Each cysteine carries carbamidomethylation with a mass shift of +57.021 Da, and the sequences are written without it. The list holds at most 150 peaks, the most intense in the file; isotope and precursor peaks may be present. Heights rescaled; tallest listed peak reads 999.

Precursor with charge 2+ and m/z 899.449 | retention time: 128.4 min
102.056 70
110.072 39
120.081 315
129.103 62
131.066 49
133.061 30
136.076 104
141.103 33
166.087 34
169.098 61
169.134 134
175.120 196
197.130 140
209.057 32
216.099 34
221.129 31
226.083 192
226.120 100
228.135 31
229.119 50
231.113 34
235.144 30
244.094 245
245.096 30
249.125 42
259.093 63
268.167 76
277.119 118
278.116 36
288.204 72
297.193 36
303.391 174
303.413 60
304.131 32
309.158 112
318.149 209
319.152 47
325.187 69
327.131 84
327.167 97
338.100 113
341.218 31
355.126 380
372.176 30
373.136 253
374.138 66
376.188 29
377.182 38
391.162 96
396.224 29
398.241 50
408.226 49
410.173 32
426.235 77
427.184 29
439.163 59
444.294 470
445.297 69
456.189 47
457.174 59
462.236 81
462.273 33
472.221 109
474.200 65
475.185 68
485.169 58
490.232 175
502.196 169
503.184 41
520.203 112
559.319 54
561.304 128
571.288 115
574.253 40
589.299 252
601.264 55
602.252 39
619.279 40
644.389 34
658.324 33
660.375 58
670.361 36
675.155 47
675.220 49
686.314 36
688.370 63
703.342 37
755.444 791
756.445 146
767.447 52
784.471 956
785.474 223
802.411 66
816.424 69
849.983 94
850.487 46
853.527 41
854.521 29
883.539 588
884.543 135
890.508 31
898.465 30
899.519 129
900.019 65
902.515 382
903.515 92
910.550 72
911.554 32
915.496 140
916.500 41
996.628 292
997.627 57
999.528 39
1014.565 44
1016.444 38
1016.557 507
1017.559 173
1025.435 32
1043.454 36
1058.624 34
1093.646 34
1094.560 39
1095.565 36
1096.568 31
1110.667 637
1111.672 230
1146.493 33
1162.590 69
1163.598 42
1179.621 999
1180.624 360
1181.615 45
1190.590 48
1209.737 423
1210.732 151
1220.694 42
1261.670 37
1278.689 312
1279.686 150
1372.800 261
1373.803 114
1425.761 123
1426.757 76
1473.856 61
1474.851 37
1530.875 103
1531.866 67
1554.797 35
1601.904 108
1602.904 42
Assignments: y(1) +R 175.120, y(2) +I 288.204, y(4) +GV 444.294, y(5) +D 559.319, y(7) +PV 755.444, y(8) +F 902.515, y(9) +N 1016.557, y(10) +Y 1179.621, y(11) +V 1278.689, y(12) +F 1425.761, y(13) +E 1554.797, b(2) +EN 244.094, b(3) +E 373.136, b(4) +F 520.203, b(5) +V 619.279, b(8) +YNF 1043.454, y(9)-NH3 999.528, y(10)-NH3 1162.590, y(11)-NH3 1261.670, b(2)-H2O 226.083, b(3)-H2O 355.126, b(4)-H2O 502.196, b(4)-NH3 503.184, b(5)-H2O 601.264, b(5)-NH3 602.252, b(8)-H2O 1025.435, a(1) 102.056, a(2) 216.099, EF-CO internal 249.125, EF internal 277.119, YN internal 278.116, EFV internal 376.188, VYN internal 377.182, NEF internal 391.162, NEFV internal 490.232, imm(F) 120.081, imm(Y) 136.076, b(2) iso1 245.096, b(3) iso1 374.138, y(4) iso1 445.297, y(7) iso1 756.445, y(8) iso1 903.515, y(9) iso1 1017.559, y(10)-NH3 iso1 1163.598, y(10) iso1 1180.624, y(11) iso1 1279.686, y(12) iso1 1426.757
Top hit: ENEFVYNFPVDGVIR (prob. 0.99)
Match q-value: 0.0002 | Observed mass: 1796.883 Da | Order not shown by the fragments: E1-N2, P9-V10, G12-V13
Looks chimeric with: VPAGTYVNIVPLNALTR, charge 2, m/z 899.52; its peaks: b(2) 197.130, b(3) 268.167, b(4) 325.187, b(5) 426.235, b(6) 589.299, b(7) 688.370, y(7) 784.471, b(8) 802.411, y(8) 883.539, b(9) 915.496, y(9) 996.628, b(10) 1014.565, y(10) 1110.667, y(11) 1209.737, y(12) 1372.800, y(13) 1473.856, y(14) 1530.875, y(15) 1601.904

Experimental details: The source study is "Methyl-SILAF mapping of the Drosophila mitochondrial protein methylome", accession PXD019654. Organism of origin: Drosophila melanogaster. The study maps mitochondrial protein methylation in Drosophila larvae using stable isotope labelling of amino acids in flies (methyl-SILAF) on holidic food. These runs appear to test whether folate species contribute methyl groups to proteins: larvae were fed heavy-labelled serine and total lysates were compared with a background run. The protease here was trypsin. Frag. method: HCD.